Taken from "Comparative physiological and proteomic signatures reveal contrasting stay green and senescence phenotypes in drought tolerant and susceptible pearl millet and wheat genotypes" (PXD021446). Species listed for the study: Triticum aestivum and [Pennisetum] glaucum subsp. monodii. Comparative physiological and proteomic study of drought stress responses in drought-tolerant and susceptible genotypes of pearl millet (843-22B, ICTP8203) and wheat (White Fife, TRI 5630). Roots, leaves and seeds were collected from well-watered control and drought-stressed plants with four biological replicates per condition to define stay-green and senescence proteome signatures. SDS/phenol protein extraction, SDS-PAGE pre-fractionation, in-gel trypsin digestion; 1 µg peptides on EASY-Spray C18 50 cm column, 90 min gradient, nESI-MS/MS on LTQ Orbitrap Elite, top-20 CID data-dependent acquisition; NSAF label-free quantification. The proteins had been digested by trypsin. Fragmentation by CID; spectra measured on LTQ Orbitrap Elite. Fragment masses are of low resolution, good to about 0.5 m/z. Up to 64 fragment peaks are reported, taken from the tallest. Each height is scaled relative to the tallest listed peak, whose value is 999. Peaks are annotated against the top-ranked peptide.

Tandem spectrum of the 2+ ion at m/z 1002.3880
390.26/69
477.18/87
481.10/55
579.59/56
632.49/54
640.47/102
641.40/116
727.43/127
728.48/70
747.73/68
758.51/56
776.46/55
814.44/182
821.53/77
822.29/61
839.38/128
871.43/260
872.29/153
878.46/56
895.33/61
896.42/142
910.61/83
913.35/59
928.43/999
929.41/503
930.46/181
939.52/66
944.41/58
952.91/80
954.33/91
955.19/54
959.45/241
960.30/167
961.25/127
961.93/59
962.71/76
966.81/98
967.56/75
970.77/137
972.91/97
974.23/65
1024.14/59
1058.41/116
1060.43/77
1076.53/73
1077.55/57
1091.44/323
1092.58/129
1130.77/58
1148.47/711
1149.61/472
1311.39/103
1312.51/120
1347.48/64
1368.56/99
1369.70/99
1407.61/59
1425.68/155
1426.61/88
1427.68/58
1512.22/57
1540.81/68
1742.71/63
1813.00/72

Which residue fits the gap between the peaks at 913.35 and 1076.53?
A residue mass of 163.06, that of tyrosine (Y), matches the observed gap of 163.18.

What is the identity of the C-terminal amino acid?
R (arginine).

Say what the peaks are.
m/z 390.26: y4+
m/z 477.18: y5+
m/z 640.47: y6+
m/z 727.43: y7+
m/z 814.44: y8+
m/z 871.43: y9+
m/z 928.43: y10+
m/z 1091.44: y11+
m/z 1148.47: y12+
m/z 1311.39: y13+
m/z 1368.56: y14+
m/z 1425.68: y15+
m/z 1742.71: y18+
m/z 913.35: b9+
m/z 1076.53: b10+
m/z 1407.61: y15-H2O+
m/z 839.38: b8-NH3+
m/z 895.33: b9-H2O+
m/z 896.42: b9-NH3+
m/z 1058.41: b10-H2O+
m/z 1347.48: b14-NH3+
m/z 728.48: y7+ 13C
m/z 872.29: y9+ 13C
m/z 929.41: y10+ 13C
m/z 1077.55: b10+ 13C
m/z 1092.58: y11+ 13C
m/z 1149.61: y12+ 13C
m/z 1369.70: y14+ 13C
m/z 1426.61: y15+ 13C

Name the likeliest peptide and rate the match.
M(+15.99)NSDDGGYGYGGSSYSSGAR [high]

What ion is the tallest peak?
The peak at m/z 928.43 is y10+: the last 10 residues (GGSSYSSGAR), charge 1+.

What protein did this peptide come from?
Glycine-rich RNA-binding protein (LOC123044878, A0A3B6C520, Triticum aestivum), residues 87 to 106 (shared; other genes: 2).

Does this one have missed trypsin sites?
Zero.